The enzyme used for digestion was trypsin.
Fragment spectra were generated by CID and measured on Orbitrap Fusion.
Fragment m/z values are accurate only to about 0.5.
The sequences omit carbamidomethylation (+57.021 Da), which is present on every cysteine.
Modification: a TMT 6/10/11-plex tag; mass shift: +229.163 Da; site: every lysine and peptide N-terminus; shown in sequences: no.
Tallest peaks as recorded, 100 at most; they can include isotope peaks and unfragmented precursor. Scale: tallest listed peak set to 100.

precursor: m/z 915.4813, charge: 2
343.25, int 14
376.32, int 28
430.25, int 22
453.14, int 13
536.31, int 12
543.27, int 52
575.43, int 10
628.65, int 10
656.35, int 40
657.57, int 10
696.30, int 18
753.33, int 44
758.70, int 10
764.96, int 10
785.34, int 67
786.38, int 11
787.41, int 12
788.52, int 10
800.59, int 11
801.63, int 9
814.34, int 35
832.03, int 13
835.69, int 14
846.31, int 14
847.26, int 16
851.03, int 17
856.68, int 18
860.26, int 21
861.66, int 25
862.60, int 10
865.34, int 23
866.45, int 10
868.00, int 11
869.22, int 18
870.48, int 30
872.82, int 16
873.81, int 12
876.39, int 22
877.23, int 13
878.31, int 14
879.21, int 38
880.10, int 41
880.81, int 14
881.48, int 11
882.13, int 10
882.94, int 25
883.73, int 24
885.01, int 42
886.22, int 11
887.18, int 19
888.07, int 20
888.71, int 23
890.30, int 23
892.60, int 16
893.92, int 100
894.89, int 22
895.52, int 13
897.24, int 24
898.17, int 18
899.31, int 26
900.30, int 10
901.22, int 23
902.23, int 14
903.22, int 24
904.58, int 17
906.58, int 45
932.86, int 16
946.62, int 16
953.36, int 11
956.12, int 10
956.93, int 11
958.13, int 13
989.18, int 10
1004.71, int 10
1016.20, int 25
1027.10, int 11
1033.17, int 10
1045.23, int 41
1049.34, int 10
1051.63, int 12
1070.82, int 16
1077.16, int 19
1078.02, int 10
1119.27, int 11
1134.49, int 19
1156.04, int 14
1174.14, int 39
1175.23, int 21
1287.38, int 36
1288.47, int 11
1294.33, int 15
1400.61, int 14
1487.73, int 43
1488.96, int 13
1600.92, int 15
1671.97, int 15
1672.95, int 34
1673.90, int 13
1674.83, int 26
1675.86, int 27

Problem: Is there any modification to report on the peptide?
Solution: No, there is none to report.

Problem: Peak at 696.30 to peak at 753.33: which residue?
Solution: Measured gap 57.03 versus residue mass 57.02: a match to glycine (G).

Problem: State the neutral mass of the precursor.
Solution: 1828.948 Da, calculated as (m/z − 1.00728) × 2.

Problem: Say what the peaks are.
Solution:
376.32  y1 +K
536.31  y2 +C
696.30  y3 +C
753.33  y4 +G
1045.23  y6 +EY
1174.14  y7 +E
1287.38  y8 +L
1400.61  y9 +L
1487.73  y10 +S
343.25  b1 +L
430.25  b2 +S
543.27  b3 +L
656.35  b4 +L
785.34  b5 +E
1134.49  b8 +EYG
899.31  y5-NH3
906.58  p-H2O++
786.38  b5 M+1
900.30  y5-NH3 M+1
1175.23  y7 M+1
1288.47  y8 M+1

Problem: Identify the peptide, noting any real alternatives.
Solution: {"LSLLEEYGCCK": "99%"}

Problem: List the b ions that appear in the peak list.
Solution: b1, b2, b3, b4, b5 and b8.

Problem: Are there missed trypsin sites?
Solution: Zero missed sites.